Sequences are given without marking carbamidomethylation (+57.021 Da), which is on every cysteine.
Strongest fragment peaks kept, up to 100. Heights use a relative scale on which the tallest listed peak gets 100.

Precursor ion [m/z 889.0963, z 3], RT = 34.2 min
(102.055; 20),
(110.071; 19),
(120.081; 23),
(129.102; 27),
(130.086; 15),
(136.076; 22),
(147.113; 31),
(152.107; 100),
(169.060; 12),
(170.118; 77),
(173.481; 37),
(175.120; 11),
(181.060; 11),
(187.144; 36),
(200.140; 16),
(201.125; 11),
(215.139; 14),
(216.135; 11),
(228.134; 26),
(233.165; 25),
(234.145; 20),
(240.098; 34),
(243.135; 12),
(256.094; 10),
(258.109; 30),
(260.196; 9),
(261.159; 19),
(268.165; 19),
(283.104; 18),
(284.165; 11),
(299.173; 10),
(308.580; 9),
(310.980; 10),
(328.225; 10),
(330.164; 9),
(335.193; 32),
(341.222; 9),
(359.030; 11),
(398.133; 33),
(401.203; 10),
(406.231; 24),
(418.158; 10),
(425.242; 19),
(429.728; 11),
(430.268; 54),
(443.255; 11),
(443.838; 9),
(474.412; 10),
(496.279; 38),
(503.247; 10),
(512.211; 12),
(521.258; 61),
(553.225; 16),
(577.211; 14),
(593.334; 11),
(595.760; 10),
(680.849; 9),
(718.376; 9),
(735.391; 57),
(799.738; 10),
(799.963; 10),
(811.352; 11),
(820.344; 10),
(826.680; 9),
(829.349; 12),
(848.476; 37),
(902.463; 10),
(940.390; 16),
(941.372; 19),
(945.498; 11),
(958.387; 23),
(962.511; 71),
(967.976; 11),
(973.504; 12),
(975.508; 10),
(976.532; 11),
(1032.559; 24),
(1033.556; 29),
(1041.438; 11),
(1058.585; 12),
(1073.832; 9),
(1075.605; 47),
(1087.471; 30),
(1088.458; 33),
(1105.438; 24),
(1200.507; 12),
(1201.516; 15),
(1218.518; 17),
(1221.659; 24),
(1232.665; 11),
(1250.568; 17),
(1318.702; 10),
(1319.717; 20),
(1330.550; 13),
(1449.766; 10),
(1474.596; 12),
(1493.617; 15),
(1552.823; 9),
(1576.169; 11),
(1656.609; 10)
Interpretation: EGNDLYHEM(ox)IESGVINLK(hib)DATSK 90%
PTMs: oxidation on M9 and hydroxyisobutyrylation on K18
Formula: C113H181N29O43S
Theoretical neutral mass: 2664.2589 Da
Explained intensity: 41%
From protein: ATP synthase F(1) complex catalytic subunit beta, mitochondrial (Atp5f1b, P56480)
Protein positions: 242-264
Protein's organism: Mus musculus
Neutral mass: 2664.267 Da
Explained peaks:
y8: 962.51
y5: 521.26
y6: 735.39
y9: 1075.61
y7: 848.48
b4-H2O: 398.13
y3: 335.19
y1: 147.11
y1-H2O: 129.10
b9: 1105.44
y4: 406.23
b8: 958.39
Y immonium: 136.08
y2: 234.15
a1: 102.06
b8-NH3: 941.37
H immonium: 110.07
b3-H2O: 283.10
b10: 1218.52
b8-H2O: 940.39
b9++: 553.23
y1-NH3: 130.09
b10-H2O isotope: 1201.52
int(YHEM(ox)): 577.21
b7: 829.35
b2-H2O: 169.06
b13-NH3: 1474.60
y9-NH3: 1058.59
b10-H2O: 1200.51
b7-H2O: 811.35
int(LK(hib)D): 443.26
y8-NH3: 945.50
y2-H2O: 216.14
y5-H2O: 503.25
int(K(hib)DA): 401.20
int(IES): 330.16
int(INL): 341.22

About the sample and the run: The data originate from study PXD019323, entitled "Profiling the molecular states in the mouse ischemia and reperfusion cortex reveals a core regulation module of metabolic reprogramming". Origin (species): Mus musculus. Protease for the digest: trypsin. Spectra were acquired by HCD fragmentation; the instrument was Q Exactive Plus.